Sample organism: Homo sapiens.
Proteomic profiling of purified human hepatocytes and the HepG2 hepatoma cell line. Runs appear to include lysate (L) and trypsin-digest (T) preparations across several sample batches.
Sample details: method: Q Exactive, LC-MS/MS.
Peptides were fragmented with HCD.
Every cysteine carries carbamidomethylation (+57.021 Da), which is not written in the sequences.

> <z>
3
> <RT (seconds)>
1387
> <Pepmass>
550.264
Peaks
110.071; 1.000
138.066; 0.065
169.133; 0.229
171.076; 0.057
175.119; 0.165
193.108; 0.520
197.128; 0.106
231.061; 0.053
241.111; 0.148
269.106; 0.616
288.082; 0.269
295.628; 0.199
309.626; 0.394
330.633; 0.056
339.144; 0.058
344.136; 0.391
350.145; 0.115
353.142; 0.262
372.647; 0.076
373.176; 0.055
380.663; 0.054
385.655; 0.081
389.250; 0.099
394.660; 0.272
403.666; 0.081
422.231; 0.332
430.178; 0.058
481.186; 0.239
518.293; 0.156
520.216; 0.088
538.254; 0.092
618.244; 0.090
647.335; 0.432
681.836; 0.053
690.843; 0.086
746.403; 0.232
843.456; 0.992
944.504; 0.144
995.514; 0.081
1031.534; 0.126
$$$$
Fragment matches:
y1 175.119
y3 389.250
y4 518.293
y5 647.335
y6 746.403
y7 843.456
y7^2 422.231
y8 944.504
y9 1031.534
y12^2 690.843
b2 269.106
b4 481.186
b5 618.244
b5^2 309.626
b6^2 353.142
b7^2 403.666
y12-18^2 681.836
b6-18^2 344.136
b7-18^2 394.660
a2 241.111
internal-PV-28 169.133
internal-PV 197.128
internal-PDH 350.145
immonium H 110.071
Sequence: HMPDHSTPVEETLR
ID confidence: 99%
Modifications: none; Formula: C69H109N21O24S; Matched intensity: 78%; Bond coverage: 10 of 13; Species: Homo sapiens